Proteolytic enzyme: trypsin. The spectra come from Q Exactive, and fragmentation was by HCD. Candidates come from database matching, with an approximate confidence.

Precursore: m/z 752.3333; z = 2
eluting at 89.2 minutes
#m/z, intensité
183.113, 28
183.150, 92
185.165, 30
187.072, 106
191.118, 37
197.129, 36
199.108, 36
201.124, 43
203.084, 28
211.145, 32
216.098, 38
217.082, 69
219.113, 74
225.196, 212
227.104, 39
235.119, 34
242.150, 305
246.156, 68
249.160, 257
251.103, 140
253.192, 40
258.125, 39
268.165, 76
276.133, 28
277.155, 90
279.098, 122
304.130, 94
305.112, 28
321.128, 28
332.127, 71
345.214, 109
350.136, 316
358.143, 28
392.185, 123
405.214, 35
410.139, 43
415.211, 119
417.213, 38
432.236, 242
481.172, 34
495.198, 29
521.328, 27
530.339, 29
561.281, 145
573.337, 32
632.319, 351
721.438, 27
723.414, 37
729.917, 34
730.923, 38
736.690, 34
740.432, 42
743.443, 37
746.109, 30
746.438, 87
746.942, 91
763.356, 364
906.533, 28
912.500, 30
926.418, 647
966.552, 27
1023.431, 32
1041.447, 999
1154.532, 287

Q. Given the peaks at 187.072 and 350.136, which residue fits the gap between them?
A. Observed difference: 163.064. Matching residue: tyrosine (Y). Residue mass: 163.063.

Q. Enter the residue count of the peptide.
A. Peptide length = 12 residues.

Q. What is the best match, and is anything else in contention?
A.
#1 ADYIDYMAEWAR - firm

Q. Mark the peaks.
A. 1041.447 -> y_8, 926.418 -> y_7, 763.356 -> y_6, 632.319 -> y_5, 350.136 -> b_3, 1154.532 -> y_9, 249.160 -> internal YI-CO, 432.236 -> y_3, 561.281 -> y_4, 251.103 -> internal DY-CO, 392.185 -> internal DYI, 279.098 -> internal DY, 415.211 -> y_3-NH3, 187.072 -> b_2, 277.155 -> internal YI, 332.127 -> b_3-H2O, 246.156 -> y_2, 410.139 -> internal DYM, 258.125 -> internal WA, 481.172 -> internal DYMA, 1023.431 -> y_8-H2O, 203.084 -> internal MA

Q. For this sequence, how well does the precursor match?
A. The m/z calculates to 752.3323, so the error is +1.4 ppm.